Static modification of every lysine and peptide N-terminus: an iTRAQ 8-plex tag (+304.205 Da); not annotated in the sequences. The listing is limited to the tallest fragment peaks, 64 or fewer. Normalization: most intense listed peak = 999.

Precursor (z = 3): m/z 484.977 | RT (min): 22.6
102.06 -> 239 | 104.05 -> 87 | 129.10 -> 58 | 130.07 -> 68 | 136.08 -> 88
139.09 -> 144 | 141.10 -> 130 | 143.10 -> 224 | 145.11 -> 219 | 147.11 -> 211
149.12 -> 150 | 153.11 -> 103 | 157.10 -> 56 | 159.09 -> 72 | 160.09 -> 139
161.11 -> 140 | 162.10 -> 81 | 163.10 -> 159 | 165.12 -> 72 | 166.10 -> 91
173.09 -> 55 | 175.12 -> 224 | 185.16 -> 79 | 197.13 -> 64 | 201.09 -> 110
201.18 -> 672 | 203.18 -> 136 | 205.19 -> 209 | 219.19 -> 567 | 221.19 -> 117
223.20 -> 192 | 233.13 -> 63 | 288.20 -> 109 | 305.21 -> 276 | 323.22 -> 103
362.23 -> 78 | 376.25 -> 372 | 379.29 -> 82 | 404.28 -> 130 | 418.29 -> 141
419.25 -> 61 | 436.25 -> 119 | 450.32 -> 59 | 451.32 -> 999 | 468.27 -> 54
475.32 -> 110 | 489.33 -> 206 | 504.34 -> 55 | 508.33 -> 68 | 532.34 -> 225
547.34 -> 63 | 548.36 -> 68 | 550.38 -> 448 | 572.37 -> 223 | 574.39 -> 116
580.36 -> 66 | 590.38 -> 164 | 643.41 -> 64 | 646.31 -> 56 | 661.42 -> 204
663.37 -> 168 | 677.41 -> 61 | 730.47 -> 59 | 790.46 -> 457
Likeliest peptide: ALTAEIVK
Estimated probability: 0.99
PTMs: only the fixed ones
Calculated mass: 1451.9173 Da
Explained intensity: 35%
Backbone bonds with an ion: 7 of 7
Protein match: Lon protease homolog, mitochondrial (LONP1, A0A3Q1F7B5)
Peak identities: immonium E = 102.06; tag ion = 305.21; b1 = 376.25; y1 = 451.32; b2 = 489.33; y2 = 550.38; b3-H2O = 572.37; b3 = 590.38; b4-H2O = 643.41; b4 = 661.42; b5 = 790.46

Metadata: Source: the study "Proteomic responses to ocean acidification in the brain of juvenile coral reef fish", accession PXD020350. Source species: Acanthochromis polyacanthus. The proteins underwent trypsin digestion. Instrument for these spectra: Q Exactive HF.